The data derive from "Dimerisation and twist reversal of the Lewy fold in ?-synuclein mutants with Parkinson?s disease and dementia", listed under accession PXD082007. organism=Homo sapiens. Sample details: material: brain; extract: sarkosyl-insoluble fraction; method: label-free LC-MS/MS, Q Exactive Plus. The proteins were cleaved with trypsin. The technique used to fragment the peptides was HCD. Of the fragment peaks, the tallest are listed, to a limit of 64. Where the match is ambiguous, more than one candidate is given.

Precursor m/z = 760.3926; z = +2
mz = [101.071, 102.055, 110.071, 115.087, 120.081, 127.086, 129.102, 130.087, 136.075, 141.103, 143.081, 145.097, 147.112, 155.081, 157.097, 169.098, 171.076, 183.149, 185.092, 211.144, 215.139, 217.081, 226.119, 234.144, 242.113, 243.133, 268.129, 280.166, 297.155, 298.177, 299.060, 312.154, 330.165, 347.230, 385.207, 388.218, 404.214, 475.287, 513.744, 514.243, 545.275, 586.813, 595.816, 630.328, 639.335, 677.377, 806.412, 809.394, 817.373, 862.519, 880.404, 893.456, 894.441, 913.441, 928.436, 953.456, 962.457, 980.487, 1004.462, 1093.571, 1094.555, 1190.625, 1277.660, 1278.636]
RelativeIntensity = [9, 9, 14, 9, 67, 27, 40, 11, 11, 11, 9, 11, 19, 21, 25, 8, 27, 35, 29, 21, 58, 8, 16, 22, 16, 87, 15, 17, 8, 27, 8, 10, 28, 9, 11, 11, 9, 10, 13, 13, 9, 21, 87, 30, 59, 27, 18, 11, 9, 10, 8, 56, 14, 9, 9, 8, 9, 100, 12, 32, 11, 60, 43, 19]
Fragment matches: 147.112: y1 | 234.144: y2 | 347.230: y3 | 475.287: y4 | 677.377: y6 | 893.456: y8 | 980.487: y9 | 1093.571: y10 | 1190.625: y11 | 595.816: y11^2 | 1277.660: y12 | 639.335: y12^2 | 243.133: b2 | 330.165: b3 | 129.102: y1-18 | 130.087: y1-17 | 586.813: y11-18^2 | 630.328: y12-18^2 | 312.154: b3-18 | 215.139: a2 | 157.097: internal SP-28 | 183.149: internal PL-28 | 185.092: internal SP | 211.144: internal PL | 217.081: internal ES | 280.166: internal SPL-18 | 298.177: internal SPL | 385.207: internal SPLS | 101.071: Imm-Q | 102.055: Imm-E
Matches:
- LESPLSSETTQLSK (99%)
Modified residues: none
Elemental formula: C64H110N16O26
Calculated monoisotopic mass: 1518.7777 Da
Mass error: -4.6 ppm
Explained intensity: 68%
Cleavages seen: 10 of 13
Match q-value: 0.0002
From protein: Small ribosomal subunit protein uS17m (MRPS17, Q9Y2R5)
Protein positions: 106-119
Taxon: Homo sapiens
Measured neutral mass: 1518.771 Da
Cleavage: one end was not made by the enzyme
Order taken from the database: L1-E2, S7-E8